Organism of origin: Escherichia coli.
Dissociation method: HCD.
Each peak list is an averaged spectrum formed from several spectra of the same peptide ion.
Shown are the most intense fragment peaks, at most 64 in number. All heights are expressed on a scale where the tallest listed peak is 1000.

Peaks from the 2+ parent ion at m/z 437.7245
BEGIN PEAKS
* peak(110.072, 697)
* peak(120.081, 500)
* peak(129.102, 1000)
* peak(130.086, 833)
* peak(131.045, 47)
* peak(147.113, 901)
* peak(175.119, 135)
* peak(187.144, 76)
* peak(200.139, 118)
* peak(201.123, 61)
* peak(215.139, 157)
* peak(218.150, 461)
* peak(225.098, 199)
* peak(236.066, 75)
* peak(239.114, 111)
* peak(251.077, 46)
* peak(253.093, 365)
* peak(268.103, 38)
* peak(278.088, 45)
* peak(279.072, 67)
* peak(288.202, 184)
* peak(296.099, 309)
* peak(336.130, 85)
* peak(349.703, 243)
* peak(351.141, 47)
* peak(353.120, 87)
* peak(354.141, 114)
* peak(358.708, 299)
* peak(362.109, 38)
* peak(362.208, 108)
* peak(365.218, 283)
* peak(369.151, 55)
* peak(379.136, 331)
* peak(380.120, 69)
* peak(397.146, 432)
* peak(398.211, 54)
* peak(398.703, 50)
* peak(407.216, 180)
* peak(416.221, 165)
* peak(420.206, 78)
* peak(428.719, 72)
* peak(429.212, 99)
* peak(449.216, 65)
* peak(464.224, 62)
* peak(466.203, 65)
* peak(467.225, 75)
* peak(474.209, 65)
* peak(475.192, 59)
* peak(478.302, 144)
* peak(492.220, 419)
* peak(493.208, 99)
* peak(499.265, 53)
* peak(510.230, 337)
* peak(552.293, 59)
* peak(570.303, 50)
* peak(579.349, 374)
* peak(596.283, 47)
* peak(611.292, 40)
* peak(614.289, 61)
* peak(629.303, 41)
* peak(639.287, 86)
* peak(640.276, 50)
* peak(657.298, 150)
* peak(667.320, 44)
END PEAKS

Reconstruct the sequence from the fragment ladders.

Precursor m/z 437.7245, charge 2+, neutral mass 873.434 Da.

y series read C-terminus first; origin at water plus a proton (19.018):
y1 147.113: +128.095 = K
y2 218.150: +71.037 = A
y3 365.218: +147.068 = F
y4 478.302: +113.084 = L/I
y5 579.349: +101.047 = T
How far from the last y ion to MH+? 295.09 = a gap, not read here

From a start of one proton (1.007), the b ions read from the N-terminal end:
b? 296.099: +295.092 = a gap, not read here
b? 397.146: +101.047 = T
b? 510.230: +113.084 = L/I
b? 657.298: +147.068 = F
Delta mass, final b ion to full peptide (MH+ minus water): 199.13 = a gap that could be A + K

So far the sequence reads <gap 295.092>TLFAK, with masses in place of the unread parts. I and L are not distinguished.

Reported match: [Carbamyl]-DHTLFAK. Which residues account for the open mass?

[Carbamyl]-DH weighs 295.092, for the gap of 295.092.
Whole peptide: calculated 873.434 Da, measured 873.434.

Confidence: almost certain
Identified fragments: 147.113 (y1), 218.150 (y2), 365.218 (y3), 478.302 (y4), 579.349 (y5), 358.708 (y6 2+), 296.099 (b2), 397.146 (b3), 510.230 (b4), 657.298 (b5), 129.102 (y1-H2O), 130.086 (y1-NH3), 200.139 (y2-H2O), 201.123 (y2-NH3), 349.703 (y6-H2O 2+), 278.088 (b2-H2O), 379.136 (b3-H2O), 492.220 (b4-H2O), 639.287 (b5-H2O), 131.045 (a1), 268.103 (a2), 369.151 (a3), 629.303 (a5), 428.719 (parent-H2O 2+), 429.212 (parent-NH3 2+), 187.144 (internal-TL-CO), 215.139 (internal-TL), 239.114 (internal-HT), 362.208 (internal-TLF), 499.265 (internal-HTLF), 110.072 (immonium H), 120.081 (immonium F)